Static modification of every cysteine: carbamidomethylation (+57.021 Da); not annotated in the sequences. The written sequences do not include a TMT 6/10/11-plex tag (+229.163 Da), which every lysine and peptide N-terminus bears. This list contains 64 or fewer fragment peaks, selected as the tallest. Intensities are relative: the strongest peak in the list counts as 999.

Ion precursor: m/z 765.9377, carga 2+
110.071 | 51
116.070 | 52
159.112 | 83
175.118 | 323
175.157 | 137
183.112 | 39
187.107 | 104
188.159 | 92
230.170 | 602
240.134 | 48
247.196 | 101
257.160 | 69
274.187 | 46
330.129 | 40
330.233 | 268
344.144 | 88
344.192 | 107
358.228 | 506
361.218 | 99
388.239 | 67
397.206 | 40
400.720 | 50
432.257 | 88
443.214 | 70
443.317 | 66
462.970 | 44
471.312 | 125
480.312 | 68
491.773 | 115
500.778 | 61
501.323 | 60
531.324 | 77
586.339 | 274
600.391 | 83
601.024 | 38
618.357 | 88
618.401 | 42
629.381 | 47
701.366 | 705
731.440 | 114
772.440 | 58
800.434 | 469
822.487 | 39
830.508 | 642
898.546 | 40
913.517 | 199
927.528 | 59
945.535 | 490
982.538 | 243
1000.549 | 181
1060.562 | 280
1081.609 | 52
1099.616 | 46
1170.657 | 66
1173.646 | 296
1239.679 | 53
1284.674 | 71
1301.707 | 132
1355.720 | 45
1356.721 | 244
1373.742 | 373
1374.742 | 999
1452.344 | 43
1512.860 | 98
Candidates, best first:
1. QIDDVLSVASVR	near certain
Modified residues: only the fixed ones; Chemical formula: C63[13C]4H116N17[15N]O22; Bonds covered: 11 of 11; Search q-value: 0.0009; Observed mass: 1529.861 Da; Order taken from the database: none
Peak identities: 159.112 [int. SV-28]; 175.118 [y1]; 187.107 [int. SV]; 230.170 [tag ion]; 257.160 [y2-17]; 274.187 [y2]; 330.129 [int. DDV]; 330.233 [a1]; 344.144 [int. IDD]; 344.192 [y3-17]; 358.228 [b1]; 361.218 [y3]; 432.257 [y4]; 443.214 [int. IDDV]; 443.317 [a2]; 471.312 [b2]; 531.324 [y5]; 586.339 [b3]; 618.357 [y6]; 701.366 [b4]; 731.440 [y7]; 772.440 [a5]; 800.434 [b5]; 830.508 [y8]; 913.517 [b6]; 927.528 [y9-18]; 945.535 [y9]; 982.538 [b7-18]; 1000.549 [b7]; 1060.562 [y10]; 1081.609 [b8-18]; 1099.616 [b8]; 1170.657 [b9]; 1173.646 [y11]; 1239.679 [b10-18]

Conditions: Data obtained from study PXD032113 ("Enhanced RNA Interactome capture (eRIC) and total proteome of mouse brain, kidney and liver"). The sample was taken from Mus musculus. The proteins had been digested by trypsin. MS instrument: Orbitrap Fusion Lumos.